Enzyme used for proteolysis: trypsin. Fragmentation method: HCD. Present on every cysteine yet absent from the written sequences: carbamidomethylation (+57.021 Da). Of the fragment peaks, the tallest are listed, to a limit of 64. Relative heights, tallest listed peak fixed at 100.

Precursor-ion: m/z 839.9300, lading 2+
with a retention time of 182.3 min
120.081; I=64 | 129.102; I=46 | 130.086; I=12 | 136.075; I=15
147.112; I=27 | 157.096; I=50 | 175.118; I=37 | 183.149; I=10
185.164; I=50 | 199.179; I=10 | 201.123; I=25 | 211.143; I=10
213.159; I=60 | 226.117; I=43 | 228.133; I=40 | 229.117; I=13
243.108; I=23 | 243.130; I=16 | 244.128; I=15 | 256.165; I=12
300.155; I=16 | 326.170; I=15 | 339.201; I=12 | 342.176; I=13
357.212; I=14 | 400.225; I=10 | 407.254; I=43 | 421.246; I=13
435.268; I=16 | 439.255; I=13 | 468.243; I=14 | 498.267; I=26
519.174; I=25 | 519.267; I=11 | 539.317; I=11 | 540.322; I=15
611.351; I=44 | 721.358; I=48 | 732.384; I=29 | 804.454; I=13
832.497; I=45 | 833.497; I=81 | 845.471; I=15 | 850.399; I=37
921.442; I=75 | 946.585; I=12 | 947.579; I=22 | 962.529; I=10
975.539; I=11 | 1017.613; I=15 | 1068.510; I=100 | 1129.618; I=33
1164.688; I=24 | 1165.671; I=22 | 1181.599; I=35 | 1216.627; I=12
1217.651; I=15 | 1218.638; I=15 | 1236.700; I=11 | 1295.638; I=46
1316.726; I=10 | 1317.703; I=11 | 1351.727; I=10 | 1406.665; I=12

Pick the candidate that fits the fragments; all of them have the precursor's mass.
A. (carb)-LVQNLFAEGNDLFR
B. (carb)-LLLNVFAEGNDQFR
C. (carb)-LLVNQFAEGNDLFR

(A)

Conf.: 99%
Explained peaks: [(175.118, "y_1"), (435.268, "y_3"), (721.358, "y_6"), (850.399, "y_7"), (921.442, "y_8"), (1068.510, "y_9"), (1181.599, "y_10"), (1295.638, "y_11"), (157.096, "b_1"), (256.165, "b_2"), (498.267, "b_4"), (611.351, "b_5"), (1406.665, "y_12-NH3"), (129.102, "a_1"), (342.176, "internal VQN"), (120.081, "imm F")]